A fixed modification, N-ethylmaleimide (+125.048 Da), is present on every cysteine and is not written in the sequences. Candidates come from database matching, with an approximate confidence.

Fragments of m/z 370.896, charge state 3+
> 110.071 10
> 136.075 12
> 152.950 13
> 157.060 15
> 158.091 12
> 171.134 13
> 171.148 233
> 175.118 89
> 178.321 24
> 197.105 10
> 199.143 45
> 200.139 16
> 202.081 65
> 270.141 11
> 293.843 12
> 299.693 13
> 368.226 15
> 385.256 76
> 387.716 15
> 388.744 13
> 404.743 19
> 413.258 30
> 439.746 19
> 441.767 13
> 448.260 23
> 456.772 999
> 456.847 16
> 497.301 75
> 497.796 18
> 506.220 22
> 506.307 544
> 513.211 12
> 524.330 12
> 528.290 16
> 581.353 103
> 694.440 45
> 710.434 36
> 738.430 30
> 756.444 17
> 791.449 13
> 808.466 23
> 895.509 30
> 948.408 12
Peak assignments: y1 = 175.118, y3 = 385.256, y5²⁺ = 299.693, y7²⁺ = 413.258, y8²⁺ = 456.772, y9²⁺ = 506.307, b2 = 199.143, y1-NH3 = 158.091, y3-NH3 = 368.226, y4-NH3 = 524.330, y5-NH3 = 581.353, y6-NH3 = 694.440, y7-NH3²⁺ = 404.743, y8-NH3 = 895.509, y8-NH3²⁺ = 448.260, y9-H2O²⁺ = 497.301, y9-NH3²⁺ = 497.796, a2 = 171.148, int. SN = 202.081
Shortlist: {"VVSNLGRPLR": "99%"}
Elemental formula: C48H87N17O13
Share of listed intensity explained: 86%
Backbone bonds with an ion: 6 of 9
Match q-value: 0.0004
Observed mass: 1109.666 Da
Stretches of unproven order: N4-L5, G6-R7, P8-L9

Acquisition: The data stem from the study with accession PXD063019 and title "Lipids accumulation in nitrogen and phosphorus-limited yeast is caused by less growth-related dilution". The study's record names Yarrowia lipolytica and Rhodotorula toruloides. Protein digestion was performed with trypsin. Fragmentation was done with HCD.